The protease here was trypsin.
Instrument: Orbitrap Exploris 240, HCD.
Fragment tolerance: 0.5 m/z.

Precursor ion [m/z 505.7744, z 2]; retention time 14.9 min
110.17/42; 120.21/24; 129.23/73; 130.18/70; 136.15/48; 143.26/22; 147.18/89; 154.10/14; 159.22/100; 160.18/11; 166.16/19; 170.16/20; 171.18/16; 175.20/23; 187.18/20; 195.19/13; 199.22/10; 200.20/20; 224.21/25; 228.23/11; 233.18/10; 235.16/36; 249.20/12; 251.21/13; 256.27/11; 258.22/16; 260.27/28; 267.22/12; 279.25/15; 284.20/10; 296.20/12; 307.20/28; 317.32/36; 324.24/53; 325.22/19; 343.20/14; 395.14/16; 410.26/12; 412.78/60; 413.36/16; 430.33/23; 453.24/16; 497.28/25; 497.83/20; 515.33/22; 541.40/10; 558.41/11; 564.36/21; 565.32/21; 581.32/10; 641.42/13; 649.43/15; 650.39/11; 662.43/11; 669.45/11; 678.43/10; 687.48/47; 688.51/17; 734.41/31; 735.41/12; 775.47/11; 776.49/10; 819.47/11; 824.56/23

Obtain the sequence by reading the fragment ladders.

The precursor ion at m/z 505.7744 carries charge 2+, so its neutral mass is 1009.534 Da.

We read the y series from the C-terminus, starting from water plus a proton (19.018):
y1 147.18: +128.16 = K/Q
y2 260.27: +113.09 = L/I
y3 317.32: +57.05 = G
y4 430.33: +113.01 = L/I
y5 558.41: +128.08 = K/Q
y6 687.48: +129.07 = E
y7 824.56: +137.08 = H
Last y ion to MH+: 185.98 = W

Series: b; read from: N-terminus; start: a proton (1.007):
b2 324.24: +323.23 = a gap consistent with H + W
b3 453.24: +129.00 = E
b4 581.32: +128.08 = K/Q

Match: WHEQIGLK, calculated mass 1009.535 Da. The masses do not tell L from I or K from Q, so that choice is not read from the ladders.

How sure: firm
Fragment annotation:
* 147.18 = y1
* 260.27 = y2
* 317.32 = y3
* 430.33 = y4
* 558.41 = y5
* 687.48 = y6
* 824.56 = y7
* 412.78 = y7++
* 324.24 = b2
* 453.24 = b3
* 581.32 = b4
* 129.23 = y1-H2O
* 541.40 = y5-NH3
* 669.45 = y6-H2O
* 734.41 = b6-NH3
* 296.20 = a2
* 110.17 = H immonium
* 688.51 = y6 isotope
* 735.41 = b6-NH3 isotope